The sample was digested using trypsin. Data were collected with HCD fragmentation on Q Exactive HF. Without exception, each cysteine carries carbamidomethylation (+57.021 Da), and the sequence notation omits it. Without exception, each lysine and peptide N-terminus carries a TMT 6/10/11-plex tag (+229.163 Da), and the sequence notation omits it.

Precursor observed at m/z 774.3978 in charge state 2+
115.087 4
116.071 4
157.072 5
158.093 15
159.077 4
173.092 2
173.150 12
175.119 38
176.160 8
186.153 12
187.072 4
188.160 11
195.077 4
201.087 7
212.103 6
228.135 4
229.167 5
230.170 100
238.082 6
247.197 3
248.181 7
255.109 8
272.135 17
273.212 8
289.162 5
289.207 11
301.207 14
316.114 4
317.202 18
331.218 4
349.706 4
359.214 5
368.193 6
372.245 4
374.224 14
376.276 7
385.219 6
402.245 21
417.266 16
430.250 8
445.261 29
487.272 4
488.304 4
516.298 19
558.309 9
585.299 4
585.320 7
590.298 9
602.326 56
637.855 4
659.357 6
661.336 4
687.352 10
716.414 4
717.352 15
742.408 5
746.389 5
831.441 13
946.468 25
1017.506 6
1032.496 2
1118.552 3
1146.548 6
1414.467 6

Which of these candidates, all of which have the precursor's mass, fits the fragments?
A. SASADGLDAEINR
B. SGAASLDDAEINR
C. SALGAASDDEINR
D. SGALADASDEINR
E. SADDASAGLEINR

(B)

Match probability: 0.99
Peak annotations: 158.09: y1-NH3, 159.08: internal AS, 173.09: internal AE-CO, 175.12: y1, 187.07: internal DA, 201.09: internal AE, 228.14: internal IN, 230.17: cleaved tag, 272.14: y2-NH3, 289.16: y2, 289.21: a1, 316.11: internal DAE, 317.20: b1, 374.22: b2, 385.22: y3-NH3, 402.25: y3, 417.27: a3, 445.26: b3, 488.30: a4, 516.30: b4, 585.30: y5-NH3, 585.32: b5-H2O, 602.33: y5, 716.41: b6, 717.35: y6, 831.44: b7, 946.47: b8, 1017.51: b9, 1032.50: y9, 1118.55: a10, 1146.55: b10